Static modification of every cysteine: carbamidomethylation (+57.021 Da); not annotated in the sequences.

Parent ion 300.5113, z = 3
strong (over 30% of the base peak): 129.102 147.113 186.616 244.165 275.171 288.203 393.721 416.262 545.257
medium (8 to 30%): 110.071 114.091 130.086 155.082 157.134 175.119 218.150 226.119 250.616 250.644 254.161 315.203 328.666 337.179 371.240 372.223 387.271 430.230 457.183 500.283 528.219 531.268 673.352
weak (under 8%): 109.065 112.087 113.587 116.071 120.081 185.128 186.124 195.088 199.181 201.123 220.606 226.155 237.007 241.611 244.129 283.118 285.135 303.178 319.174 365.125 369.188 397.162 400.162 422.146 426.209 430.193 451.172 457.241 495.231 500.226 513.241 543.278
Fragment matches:
y1+ +K	147.11
y2+ +P	244.17
y3+ +A	315.20
y4+ +D	430.23
y5+ +D	545.26
y6+ +K	673.35
y6++	337.18
y7++ +L	393.72
y1-H2O+	129.10
y1-NH3+	130.09
y2-H2O+	226.16
y6-NH3++	328.67
a2+	199.18
int(KDDA)	430.19
Peptide candidates: {"LLKDDAPK": "99%"}
Elemental formula: C40H70N10O13 | Calculated mass: 898.5124 Da | Error: -0.3 ppm | Bond coverage: 7 of 7 | Neutral mass: 898.512 Da
Apparently also in the isolation window: RPDGSVIR (3+, m/z 300.51): y1+ 175.12, b2+ 254.16, y2+ 288.20, b3+ 369.19, y3+ 387.27, b4+ 426.21, b5+ 513.24

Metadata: enzyme=trypsin. Acquired on Orbitrap Exploris 480 with HCD.